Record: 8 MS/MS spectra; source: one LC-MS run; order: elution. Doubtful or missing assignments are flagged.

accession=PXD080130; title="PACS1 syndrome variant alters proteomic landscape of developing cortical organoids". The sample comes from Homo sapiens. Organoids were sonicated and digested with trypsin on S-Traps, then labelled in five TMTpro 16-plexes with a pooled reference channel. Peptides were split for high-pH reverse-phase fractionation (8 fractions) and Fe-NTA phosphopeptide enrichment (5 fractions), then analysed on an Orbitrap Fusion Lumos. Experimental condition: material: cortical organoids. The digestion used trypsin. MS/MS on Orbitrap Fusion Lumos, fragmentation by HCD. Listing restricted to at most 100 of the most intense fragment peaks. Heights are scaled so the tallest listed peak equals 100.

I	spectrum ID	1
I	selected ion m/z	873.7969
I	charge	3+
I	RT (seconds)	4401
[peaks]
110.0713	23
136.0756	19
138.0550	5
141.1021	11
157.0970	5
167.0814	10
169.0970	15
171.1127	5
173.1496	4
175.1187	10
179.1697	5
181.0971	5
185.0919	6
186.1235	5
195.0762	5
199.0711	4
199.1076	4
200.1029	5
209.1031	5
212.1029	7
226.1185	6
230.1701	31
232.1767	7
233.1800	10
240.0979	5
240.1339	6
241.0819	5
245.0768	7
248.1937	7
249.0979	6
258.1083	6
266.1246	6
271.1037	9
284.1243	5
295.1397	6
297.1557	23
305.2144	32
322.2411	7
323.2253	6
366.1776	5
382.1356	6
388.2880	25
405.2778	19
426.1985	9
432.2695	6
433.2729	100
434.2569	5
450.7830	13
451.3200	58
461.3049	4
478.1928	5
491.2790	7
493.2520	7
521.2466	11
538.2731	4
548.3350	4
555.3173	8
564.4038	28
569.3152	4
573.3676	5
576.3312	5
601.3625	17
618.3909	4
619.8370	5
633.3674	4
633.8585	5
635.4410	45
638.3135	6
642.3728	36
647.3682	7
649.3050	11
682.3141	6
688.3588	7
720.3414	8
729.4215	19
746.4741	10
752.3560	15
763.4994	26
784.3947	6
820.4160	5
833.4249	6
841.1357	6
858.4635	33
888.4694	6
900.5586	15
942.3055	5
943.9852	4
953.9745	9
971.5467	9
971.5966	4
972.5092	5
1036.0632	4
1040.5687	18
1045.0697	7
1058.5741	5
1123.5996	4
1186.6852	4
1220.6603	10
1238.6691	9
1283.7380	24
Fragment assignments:
451.3200,y1
564.4038,y2
635.4410,y3
763.4994,y4
900.5586,y5
450.7830,y5²⁺
971.5966,y6
1186.6852,y9
1283.7380,y10
642.3728,y10²⁺
433.2729,b1
601.3625,b3
729.4215,b4
858.4635,b5
971.5467,b6
746.4741,y4-NH3
633.3674,y10-H2O²⁺
633.8585,y10-NH3²⁺
1045.0697,y18-H3PO4²⁺
1040.5687,b7-H3PO4
1238.6691,b9-H3PO4
943.9852,b16-H3PO4²⁺
405.2778,a1
573.3676,a3
841.1357,p-H3PO4³⁺
141.1021,PA-CO internal
169.0970,PA internal
171.1127,PT-CO internal
181.0971,PT-H2O internal
199.1076,PT internal
200.1029,AQ internal
209.1031,AH internal
212.1029,PGG internal
240.0979,QE-H2O internal
258.1083,QE internal
266.1246,HQ internal
297.1557,PAQ internal
426.1985,PAQE internal
521.2466,PGGTAH internal
110.0713,imm. H
305.2144,whole tag
Peptide call: [TMTpro]-QPAQELS[Phospho]PTPGGTAHQALK[TMTpro], likely; else [TMTpro]-QPAQELSPT[Phospho]PGGTAHQALK[TMTpro], long shot
The site of the modification is ambiguous.
From protein: Centrosomal protein of 131 kDa (CEP131, Q9UPN4); Protein positions: 375-393; Organism: Homo sapiens

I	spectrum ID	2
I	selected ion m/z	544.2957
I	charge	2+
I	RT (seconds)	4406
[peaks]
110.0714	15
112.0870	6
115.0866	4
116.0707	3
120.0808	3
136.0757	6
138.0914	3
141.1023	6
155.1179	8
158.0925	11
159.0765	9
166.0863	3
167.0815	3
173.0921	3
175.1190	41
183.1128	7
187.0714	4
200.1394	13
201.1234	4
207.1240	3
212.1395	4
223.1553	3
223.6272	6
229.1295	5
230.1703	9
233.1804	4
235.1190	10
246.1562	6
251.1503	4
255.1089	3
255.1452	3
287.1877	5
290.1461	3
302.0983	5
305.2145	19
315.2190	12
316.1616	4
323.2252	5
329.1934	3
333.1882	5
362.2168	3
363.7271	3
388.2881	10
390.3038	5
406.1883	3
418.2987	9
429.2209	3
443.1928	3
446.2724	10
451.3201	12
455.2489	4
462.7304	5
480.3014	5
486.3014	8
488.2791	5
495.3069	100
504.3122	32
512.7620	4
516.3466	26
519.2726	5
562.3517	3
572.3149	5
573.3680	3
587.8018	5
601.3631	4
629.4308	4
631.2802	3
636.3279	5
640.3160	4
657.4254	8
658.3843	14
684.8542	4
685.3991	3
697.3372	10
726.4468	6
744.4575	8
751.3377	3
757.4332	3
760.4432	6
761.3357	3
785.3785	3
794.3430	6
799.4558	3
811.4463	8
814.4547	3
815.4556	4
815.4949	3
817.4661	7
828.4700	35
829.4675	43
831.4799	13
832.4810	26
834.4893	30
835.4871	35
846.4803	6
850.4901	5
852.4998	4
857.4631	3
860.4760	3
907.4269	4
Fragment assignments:
175.1190,y1
246.1562,y2
333.1882,y3
446.2724,y4
418.2987,b1
158.0925,y1-NH3
229.1295,y2-NH3
316.1616,y3-NH3
572.3149,y6-H3PO4
657.4254,b4-H3PO4
744.4575,b5-H3PO4
815.4949,b6-H3PO4
390.3038,a1
495.3069,p-H3PO4²⁺
112.0870,imm. R-NH3
305.2145,whole tag
Peptide call: [TMTpro]-LGS[Phospho]LSAR, near certain
Theoretical neutral mass: 1086.5759 Da; Explained intensity: 28%

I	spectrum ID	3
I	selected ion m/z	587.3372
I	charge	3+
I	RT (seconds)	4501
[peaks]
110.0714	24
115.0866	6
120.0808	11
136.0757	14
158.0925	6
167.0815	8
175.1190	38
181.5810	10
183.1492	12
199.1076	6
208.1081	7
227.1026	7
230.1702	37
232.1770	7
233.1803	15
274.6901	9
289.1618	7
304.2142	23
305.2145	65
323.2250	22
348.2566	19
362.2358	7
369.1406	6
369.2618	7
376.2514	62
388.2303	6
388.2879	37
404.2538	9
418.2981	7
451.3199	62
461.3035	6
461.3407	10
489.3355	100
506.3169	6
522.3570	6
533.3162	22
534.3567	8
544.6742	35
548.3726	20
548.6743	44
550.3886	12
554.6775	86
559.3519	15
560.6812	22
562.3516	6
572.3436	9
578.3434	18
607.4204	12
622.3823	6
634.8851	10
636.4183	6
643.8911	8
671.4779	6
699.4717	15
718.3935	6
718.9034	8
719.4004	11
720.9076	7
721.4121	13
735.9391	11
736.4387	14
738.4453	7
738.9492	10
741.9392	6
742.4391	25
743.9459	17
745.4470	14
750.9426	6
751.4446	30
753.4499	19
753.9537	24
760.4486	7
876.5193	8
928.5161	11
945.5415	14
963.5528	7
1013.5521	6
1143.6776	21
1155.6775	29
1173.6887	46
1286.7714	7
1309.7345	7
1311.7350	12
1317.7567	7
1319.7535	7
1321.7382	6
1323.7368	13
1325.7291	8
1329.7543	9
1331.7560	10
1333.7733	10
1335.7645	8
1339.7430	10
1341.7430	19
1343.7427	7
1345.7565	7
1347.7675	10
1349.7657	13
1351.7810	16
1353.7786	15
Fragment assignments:
175.1190,y1
607.4204,y2
304.2142,y2²⁺
404.2538,y4²⁺
376.2514,b1
489.3355,b2
699.4717,b4
158.0925,y1-NH3
876.5193,y5-H3PO4
963.5528,y6-H3PO4
1173.6887,y8-H3PO4
1286.7714,y9-H3PO4
643.8911,y9-H3PO4²⁺
348.2566,a1
461.3407,a2
671.4779,a4
554.6775,p-H3PO4³⁺
305.2145,whole tag
Peptide call: [TMTpro]-ALPLSS[Phospho]AEK[TMTpro]R, likely; else [TMTpro]-ALPLS[Phospho]SAEK[TMTpro]R, long shot
The site of the modification is ambiguous.
From protein: Endoribonuclease Dicer (DICER1, Q9UPY3); Protein positions: 1011-1020; Organism: Homo sapiens

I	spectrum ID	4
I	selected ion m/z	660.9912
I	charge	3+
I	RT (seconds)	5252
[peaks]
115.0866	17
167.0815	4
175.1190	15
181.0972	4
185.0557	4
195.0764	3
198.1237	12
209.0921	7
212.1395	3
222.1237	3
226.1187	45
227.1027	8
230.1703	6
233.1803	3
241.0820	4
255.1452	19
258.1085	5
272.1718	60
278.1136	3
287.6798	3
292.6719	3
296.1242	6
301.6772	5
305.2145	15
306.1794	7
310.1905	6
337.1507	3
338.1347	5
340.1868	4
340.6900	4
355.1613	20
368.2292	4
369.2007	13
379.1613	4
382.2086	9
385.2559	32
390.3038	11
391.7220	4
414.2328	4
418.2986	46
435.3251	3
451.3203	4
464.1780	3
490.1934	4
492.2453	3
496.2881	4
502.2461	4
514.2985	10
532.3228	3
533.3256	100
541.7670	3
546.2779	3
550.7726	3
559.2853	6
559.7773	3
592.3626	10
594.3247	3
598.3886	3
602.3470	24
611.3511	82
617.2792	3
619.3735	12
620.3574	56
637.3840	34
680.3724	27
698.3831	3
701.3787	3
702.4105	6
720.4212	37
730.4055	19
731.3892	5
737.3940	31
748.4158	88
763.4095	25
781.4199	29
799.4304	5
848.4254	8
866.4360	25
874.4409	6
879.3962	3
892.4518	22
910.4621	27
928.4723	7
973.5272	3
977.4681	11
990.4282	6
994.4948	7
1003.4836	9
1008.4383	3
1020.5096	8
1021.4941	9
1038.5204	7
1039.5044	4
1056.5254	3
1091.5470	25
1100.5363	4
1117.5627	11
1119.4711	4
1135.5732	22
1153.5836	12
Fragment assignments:
175.1190,y1
272.1718,y2
385.2559,y3
514.2985,y4
611.3511,y5
306.1794,y5²⁺
879.3962,y7
1008.4383,y8
617.2792,y10²⁺
418.2986,b1
533.3256,b2
620.3574,b3
748.4158,b4
973.5272,b6
255.1452,y2-NH3
368.2292,y3-NH3
496.2881,y4-H2O
594.3247,y5-NH3
680.3724,y6-H3PO4
340.6900,y6-H3PO4²⁺
781.4199,y7-H3PO4
910.4621,y8-H3PO4
990.4282,y8-H2O
1038.5204,y9-H3PO4
1119.4711,y9-NH3
1135.5732,y10-H3PO4
602.3470,b3-H2O
730.4055,b4-H2O
731.3892,b4-NH3
390.3038,a1
592.3626,a3
720.4212,a4
198.1237,QP-CO internal
209.0921,PE-H2O internal
226.1187,QP internal
227.1027,PE internal
258.1085,QE internal
337.1507,PQE-H2O internal
340.1868,PEL internal
355.1613,PQE internal
305.2145,whole tag
Peptide call: [TMTpro]-LDSQPQETS[Phospho]PELPR, very likely
Theoretical neutral mass: 1979.9526 Da; Explained intensity: 66%; From protein: TRAF-type zinc finger domain-containing protein 1 (TRAFD1, O14545); Protein positions: 407-420; Organism: Homo sapiens

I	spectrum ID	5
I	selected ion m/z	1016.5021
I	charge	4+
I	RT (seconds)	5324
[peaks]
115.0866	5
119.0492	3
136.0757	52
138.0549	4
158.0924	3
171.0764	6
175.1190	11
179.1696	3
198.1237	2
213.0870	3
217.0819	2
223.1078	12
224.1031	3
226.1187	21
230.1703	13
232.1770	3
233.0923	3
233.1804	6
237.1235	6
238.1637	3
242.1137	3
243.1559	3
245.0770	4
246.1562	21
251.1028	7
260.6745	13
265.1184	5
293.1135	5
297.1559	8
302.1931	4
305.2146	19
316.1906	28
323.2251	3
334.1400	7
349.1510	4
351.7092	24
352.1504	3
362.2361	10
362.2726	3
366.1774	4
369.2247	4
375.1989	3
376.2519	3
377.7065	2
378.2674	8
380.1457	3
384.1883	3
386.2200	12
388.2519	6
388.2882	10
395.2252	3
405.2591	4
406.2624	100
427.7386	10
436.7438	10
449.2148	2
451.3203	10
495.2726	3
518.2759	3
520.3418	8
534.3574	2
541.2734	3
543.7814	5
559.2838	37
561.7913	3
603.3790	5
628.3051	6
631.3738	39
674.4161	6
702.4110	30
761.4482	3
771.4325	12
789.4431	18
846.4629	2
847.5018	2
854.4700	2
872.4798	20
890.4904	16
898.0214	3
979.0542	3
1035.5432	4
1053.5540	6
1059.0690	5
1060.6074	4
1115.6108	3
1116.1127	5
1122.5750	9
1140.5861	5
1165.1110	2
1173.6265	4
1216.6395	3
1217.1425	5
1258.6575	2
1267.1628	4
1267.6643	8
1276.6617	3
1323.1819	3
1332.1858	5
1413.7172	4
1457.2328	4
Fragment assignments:
175.1190,y1
246.1562,y2
375.1989,y3
559.2838,y5
406.2624,b1
631.3738,b3
702.4110,b4
789.4431,b5
890.4904,b6
1053.5540,b7
1140.5861,b8
158.0924,y1-NH3
223.1078,y4-NH3²⁺
541.2734,y5-H2O
628.3051,y6-H3PO4
1060.6074,y7-H3PO4
979.0542,y12-H3PO4²⁺
1059.0690,y13-H3PO4²⁺
1115.6108,y14-H3PO4²⁺
1216.6395,y16-H3PO4²⁺
1267.1628,y17-H3PO4²⁺
771.4325,b5-H2O
872.4798,b6-H2O
1035.5432,b7-H2O
1122.5750,b8-H2O
378.2674,a1
603.3790,a3
674.4161,a4
761.4482,a5
198.1237,PQ-CO internal
217.0819,SE internal
226.1187,PQ internal
233.0923,YS-H2O internal
237.1235,TY-CO internal
251.1028,YS internal
265.1184,TY internal
293.1135,YE internal
297.1559,PQA internal
334.1400,STY-H2O internal
352.1504,STY internal
380.1457,SYE internal
384.1883,PQAS internal
136.0757,imm. Y
305.2146,whole tag
1116.1127,y14-H3PO4²⁺+i
1217.1425,y16-H3PO4²⁺+i
1267.6643,y17-H3PO4²⁺+i
Peptide call: [TMTpro]-TPQASTYSYETSDLC[Carbamidomethyl]YTAEK[TMTpro]K[TMTpro]S[Phospho]PSEAR, near certain
Theoretical neutral mass: 4061.9751 Da; Explained intensity: 66%; From protein: Microtubule-associated protein 1B (MAP1B, P46821); Protein positions: 2051-2077; Organism: Homo sapiens

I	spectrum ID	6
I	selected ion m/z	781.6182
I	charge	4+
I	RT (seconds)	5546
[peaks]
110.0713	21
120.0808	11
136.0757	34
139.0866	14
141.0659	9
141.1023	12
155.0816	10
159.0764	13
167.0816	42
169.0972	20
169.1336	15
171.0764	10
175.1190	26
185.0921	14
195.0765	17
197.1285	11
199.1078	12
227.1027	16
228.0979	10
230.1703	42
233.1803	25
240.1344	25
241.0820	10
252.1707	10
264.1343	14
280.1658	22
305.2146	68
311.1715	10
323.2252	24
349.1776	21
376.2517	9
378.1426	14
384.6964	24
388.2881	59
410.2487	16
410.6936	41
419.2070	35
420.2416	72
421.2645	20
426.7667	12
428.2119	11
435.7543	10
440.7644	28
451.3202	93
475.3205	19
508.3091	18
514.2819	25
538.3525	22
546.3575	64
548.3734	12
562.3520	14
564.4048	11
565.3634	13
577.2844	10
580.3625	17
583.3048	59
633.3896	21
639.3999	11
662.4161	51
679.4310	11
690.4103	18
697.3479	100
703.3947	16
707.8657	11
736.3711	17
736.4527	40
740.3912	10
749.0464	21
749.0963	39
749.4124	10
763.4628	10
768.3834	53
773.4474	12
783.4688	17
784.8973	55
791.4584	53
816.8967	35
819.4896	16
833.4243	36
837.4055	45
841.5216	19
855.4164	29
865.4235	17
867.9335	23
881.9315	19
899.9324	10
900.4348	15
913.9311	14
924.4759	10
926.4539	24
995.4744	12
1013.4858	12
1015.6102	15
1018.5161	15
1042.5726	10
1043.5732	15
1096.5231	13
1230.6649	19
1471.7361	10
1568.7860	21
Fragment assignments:
175.1190,y1
841.5216,y4
421.2645,y4²⁺
816.8967,y11²⁺
865.4235,y12²⁺
577.2844,y12³⁺
420.2416,b1
583.3048,b2
697.3479,b3
768.3834,b4
855.4164,b5
926.4539,b6
1013.4858,b7
1471.7361,y10-CH4SO
1568.7860,y11-CH4SO
784.8973,y11-CH4SO²⁺
833.4243,y12-CH4SO²⁺
899.9324,y13-H3PO4²⁺
837.4055,b5-H2O
995.4744,b7-H2O
1096.5231,b8-H2O
740.3912,a4
378.1426,IS[Phospho]P internal
120.0808,imm. F
136.0757,imm. Y
305.2146,whole tag
900.4348,y13-H3PO4²⁺+i
Peptide call: [TMTpro]-DYNASASTIS[Phospho]PPSSM[Oxidation]EEDK[TMTpro]FSR, very likely
Theoretical neutral mass: 3122.4401 Da; Explained intensity: 35%; From protein: Microtubule-associated protein 1B (MAP1B, P46821); Protein positions: 1199-1220; Organism: Homo sapiens

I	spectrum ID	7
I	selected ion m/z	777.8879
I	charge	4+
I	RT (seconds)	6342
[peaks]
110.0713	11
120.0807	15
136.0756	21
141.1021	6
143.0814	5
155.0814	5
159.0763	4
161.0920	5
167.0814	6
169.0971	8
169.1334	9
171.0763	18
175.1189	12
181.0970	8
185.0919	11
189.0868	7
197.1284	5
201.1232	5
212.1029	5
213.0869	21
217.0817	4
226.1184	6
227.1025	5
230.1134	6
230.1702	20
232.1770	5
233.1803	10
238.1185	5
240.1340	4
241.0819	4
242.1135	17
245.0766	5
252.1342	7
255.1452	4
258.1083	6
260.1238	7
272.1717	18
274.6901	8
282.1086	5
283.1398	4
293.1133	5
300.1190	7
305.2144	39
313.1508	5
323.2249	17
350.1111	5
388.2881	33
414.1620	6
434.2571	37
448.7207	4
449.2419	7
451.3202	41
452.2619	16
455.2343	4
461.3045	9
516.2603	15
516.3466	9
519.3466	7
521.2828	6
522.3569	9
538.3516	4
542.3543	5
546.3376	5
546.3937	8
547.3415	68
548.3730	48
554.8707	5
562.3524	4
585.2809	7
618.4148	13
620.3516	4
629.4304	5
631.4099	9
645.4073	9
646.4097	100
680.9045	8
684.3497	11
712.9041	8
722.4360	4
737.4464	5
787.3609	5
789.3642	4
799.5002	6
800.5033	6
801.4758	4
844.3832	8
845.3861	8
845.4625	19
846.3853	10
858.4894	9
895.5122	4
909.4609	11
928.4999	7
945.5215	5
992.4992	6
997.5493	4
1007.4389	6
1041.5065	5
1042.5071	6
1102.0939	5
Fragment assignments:
175.1189,y1
272.1717,y2
516.2603,y4
1007.4389,y8
789.3642,y17³⁺
434.2571,b1
547.3415,b2
646.4097,b3
858.4894,b5
945.5215,b6
255.1452,y2-NH3
452.2619,y4-CH4SO
585.2809,y5-H3PO4
684.3497,y6-H3PO4
846.3853,y7-CH4SO
909.4609,y8-H3PO4
455.2343,y8-H3PO4²⁺
519.3466,a2
618.4148,a3
282.1086,PDS-H2O internal
300.1190,PDS internal
414.1620,PDSN internal
305.2144,whole tag
Peptide call: [TMTpro]-ELVPDSNSTQLK[TMTpro]T[Phospho]PQVS[Phospho]PM[Oxidation]PR, likely; else [TMTpro]-ELVPDSNS[Phospho]TQLK[TMTpro]TPQVS[Phospho]PM[Oxidation]PR, long shot; else [TMTpro]-ELVPDSNST[Phospho]QLK[TMTpro]TPQVS[Phospho]PM[Oxidation]PR, long shot
The site of the modification is ambiguous.
From protein: Zinc finger protein 521 (ZNF521, Q96K83); Protein positions: 1163-1183; Organism: Homo sapiens

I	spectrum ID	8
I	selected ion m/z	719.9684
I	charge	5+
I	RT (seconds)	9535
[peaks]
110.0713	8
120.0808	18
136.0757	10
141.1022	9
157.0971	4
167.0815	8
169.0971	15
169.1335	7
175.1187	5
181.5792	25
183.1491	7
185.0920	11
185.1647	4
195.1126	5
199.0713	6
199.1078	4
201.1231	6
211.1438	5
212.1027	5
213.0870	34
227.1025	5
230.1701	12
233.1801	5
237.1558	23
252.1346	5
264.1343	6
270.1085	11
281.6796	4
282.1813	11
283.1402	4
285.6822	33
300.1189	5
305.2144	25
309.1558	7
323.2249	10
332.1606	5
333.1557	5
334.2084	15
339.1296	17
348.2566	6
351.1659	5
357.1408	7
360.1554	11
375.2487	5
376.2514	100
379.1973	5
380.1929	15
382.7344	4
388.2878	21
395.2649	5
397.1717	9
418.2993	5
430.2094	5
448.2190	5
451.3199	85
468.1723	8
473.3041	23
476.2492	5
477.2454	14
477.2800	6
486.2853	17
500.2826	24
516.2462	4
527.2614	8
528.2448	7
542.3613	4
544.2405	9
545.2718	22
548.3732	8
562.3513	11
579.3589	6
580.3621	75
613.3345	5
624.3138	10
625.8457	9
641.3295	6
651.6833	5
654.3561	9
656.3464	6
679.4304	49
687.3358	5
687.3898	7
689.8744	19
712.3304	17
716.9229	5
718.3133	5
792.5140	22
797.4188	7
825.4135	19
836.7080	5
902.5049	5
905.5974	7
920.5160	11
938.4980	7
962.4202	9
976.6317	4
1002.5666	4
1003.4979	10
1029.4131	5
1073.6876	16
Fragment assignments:
451.3199,y1
580.3621,y2
679.4304,y3
792.5140,y4
905.5974,y5
976.6317,y6
1073.6876,y7
716.9229,y10²⁺
376.2514,b1
473.3041,b2
562.3513,y2-H2O
281.6796,y2-H2O²⁺
920.5160,b7-H3PO4
348.2566,a1
542.3613,a3
212.1027,PGG internal
252.1346,PPG internal
270.1085,PDG internal
282.1813,PAL internal
283.1402,PGGA internal
300.1189,SPD internal
309.1558,PPGG internal
357.1408,PDGS internal
360.1554,PDF internal
379.1973,PPPS internal
380.1929,PPGGA internal
395.2649,PALL internal
397.1717,PSPD internal
476.2492,PPPPS internal
477.2454,PPPGGA internal
528.2448,PDFPA internal
544.2405,PSPDF internal
641.3295,PDFPAL internal
120.0808,imm. F
305.2144,whole tag
Peptide call: [TMTpro]-APPPPSS[Phospho]PPPGGAPDGSEPSPDFPALLVEK[TMTpro], likely; else [TMTpro]-APPPPS[Phospho]SPPPGGAPDGSEPSPDFPALLVEK[TMTpro], long shot; else [TMTpro]-APPPPSSPPPGGAPDGSEPS[Phospho]PDFPALLVEK[TMTpro], long shot
The site of the modification is ambiguous.
From protein: Phosphatidylinositol 3-kinase regulatory subunit beta (PIK3R2, O00459); Protein positions: 257-286; Organism: Homo sapiens